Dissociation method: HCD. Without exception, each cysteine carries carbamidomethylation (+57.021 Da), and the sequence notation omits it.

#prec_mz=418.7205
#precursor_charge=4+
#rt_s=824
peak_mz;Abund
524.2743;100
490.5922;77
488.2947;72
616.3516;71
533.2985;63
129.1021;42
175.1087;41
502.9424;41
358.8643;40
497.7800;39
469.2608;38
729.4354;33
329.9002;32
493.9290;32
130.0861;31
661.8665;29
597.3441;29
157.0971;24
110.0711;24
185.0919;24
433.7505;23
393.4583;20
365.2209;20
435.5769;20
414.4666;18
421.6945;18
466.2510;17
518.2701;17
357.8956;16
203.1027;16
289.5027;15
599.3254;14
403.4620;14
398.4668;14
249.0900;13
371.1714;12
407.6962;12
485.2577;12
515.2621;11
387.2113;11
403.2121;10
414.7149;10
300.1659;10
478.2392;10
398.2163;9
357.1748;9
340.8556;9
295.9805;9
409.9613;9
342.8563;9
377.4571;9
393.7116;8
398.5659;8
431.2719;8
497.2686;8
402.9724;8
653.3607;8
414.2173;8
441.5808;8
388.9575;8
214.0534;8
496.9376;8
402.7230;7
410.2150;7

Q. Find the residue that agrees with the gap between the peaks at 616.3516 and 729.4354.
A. The gap comes to 113.0838. The residue that fits is leucine or isoleucine (L/I), residue mass 113.0841.

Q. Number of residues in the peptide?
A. 16 residues long.

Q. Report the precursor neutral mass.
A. With 1.00728 as the proton mass, (m/z − 1.00728) × 4 = 1670.853 Da.

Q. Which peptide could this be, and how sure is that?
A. TTM[Oxidation]EKAGAHLQGGAKR, 0.99

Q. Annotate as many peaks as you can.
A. 431.2719 is y4+ | 488.2947 is y5+ | 616.3516 is y6+ | 729.4354 is y7+ | 365.2209 is y7++ | 433.7505 is y8++ | 289.5027 is y8+++ | 497.7800 is y10++ | 533.2985 is y11++ | 597.3441 is y12++ | 398.5659 is y12+++ | 661.8665 is y13++ | 441.5808 is y13+++ | 490.5922 is y14+++ | 524.2743 is y15+++ | 393.4583 is y15++++ | 203.1027 is b2+ | 599.3254 is y6-NH3+ | 300.1659 is y6-NH3++ | 185.0919 is b2-H2O+ | 175.1087 is a2+ | 402.7230 is prec-CH4SO++++ | 414.2173 is prec-H2O++++ | 414.4666 is prec-NH3++++ | 249.0900 is internal TM[Oxidation] | 110.0711 is Imm-H | 393.7116 is y15++++ 13C | 402.9724 is prec-CH4SO++++ 13C | 414.7149 is prec-NH3++++ 13C